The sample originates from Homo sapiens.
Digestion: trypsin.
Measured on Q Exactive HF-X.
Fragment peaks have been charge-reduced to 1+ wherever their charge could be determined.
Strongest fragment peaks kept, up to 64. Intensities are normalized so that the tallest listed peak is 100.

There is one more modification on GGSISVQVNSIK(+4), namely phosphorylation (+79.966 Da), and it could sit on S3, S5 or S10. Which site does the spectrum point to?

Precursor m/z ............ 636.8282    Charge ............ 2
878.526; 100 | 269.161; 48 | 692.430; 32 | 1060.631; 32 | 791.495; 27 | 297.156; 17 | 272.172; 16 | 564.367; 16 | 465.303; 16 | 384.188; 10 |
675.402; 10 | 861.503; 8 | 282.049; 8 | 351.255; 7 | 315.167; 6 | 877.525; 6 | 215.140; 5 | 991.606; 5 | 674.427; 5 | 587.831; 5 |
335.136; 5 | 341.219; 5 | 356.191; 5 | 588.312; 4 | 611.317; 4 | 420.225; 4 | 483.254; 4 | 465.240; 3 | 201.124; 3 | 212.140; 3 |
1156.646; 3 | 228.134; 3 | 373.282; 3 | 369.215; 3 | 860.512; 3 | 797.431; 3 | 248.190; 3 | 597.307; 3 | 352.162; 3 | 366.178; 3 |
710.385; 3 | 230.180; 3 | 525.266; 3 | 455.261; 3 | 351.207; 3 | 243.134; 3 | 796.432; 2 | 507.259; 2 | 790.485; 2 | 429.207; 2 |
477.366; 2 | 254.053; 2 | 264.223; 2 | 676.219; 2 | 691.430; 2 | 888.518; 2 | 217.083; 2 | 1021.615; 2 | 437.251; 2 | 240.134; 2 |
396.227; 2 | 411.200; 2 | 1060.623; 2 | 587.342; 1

The site is S3, and the peptide is written GGS(ph)ISVQVNSIK(+4). It is S3, and not S5, that fits b3 at 282.049, y8 at 878.526 and y9 at 991.606. Placement on S3 fits y6 at 692.430, y7 at 791.495 and y8 at 878.526; placement on S10 does not.

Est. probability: 0.99
Assignments: internal IS = 201.124 | internal VQ = 228.134 | a3 = 254.053 | y2 = 264.223 | b3 = 282.049 | b4-H3PO4 = 297.156 | internal SVQ = 315.167 | y3 = 351.255 | b5-H3PO4 = 384.188 | internal QVNS = 429.207 | y4 = 465.303 | b6-H3PO4 = 483.254 | y5 = 564.367 | b7-H3PO4 = 611.317 | y6-NH3 = 675.402 | y6 = 692.430 | b8-H3PO4 = 710.385 | y7 = 791.495 | y8-H2O = 860.512 | y8-NH3 = 861.503 | y8 = 878.526 | y9 = 991.606 | y10-H3PO4 = 1060.631